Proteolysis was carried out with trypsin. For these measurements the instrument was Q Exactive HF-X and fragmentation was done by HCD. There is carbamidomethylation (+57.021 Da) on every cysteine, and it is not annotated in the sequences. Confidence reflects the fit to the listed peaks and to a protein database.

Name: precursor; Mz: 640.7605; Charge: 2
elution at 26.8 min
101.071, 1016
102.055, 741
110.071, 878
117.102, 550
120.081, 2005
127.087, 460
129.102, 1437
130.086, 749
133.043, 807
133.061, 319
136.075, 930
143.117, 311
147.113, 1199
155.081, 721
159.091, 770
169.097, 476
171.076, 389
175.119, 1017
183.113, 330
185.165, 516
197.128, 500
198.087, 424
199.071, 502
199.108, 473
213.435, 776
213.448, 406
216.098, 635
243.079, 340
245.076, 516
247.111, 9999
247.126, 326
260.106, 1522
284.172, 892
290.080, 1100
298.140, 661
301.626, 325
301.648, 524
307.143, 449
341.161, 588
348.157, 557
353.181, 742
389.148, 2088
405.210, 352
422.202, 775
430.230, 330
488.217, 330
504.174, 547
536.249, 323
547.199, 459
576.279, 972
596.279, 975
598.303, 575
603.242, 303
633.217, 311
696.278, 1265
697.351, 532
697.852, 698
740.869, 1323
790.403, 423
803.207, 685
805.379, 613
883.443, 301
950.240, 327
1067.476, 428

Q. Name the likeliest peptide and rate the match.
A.
1. VCEVDESNTPM | 99%

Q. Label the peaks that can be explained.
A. {"y2": 247.11, "y3": 348.16, "b2": 260.11, "b3": 389.15, "b4": 488.22, "b5": 603.24, "CEVD internal": 504.17, "immonium E": 102.06, "immonium C(cam)": 133.04}

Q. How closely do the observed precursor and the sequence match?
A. Calculated m/z: 640.7603; error: +0.3 ppm.

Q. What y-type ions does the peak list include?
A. y2 and y3.

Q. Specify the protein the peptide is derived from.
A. SPARC (sparc.S, Q7ZXF8), residues 79 to 89.

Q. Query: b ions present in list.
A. b2, b3, b4 and b5.